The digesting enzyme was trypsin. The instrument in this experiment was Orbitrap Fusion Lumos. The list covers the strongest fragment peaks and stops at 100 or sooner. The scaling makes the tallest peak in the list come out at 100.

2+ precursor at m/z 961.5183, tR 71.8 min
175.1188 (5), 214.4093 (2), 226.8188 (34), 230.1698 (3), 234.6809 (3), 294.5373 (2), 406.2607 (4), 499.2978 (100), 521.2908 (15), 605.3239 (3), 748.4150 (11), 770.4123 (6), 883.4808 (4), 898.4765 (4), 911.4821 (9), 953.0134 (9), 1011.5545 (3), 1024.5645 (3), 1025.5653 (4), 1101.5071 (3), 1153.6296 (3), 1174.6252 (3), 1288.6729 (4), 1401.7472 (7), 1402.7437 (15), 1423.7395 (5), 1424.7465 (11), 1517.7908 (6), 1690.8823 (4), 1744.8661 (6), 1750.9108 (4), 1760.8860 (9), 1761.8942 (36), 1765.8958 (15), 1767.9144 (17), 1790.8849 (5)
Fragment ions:
- 175.1188: y1
- 406.2607: b1
- 499.2978: y5
- 521.2908: b2
- 748.4150: b4
- 770.4123: y8
- 883.4808: a5
- 898.4765: y9
- 911.4821: b5
- 953.0134: parent-NH3 2+
- 1011.5545: y10
- 1024.5645: b6
- 1174.6252: y11
- 1288.6729: y12
- 1401.7472: y13
- 1423.7395: b10
- 1690.8823: b13
Rank 1: [TMTpro]-TDLNYLQGVDGPIGR
Estimated confidence: 0.99
Close rivals: nothing close
Modifications: a TMTpro tag on the N-terminus; Molecular formula: C78[13C]7H137N21[15N]2O27; Monoisotopic mass: 1921.0230 Da; Error: -0.5 ppm; Cleavages seen: 10 of 14; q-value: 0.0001; Neutral mass: 1921.022 Da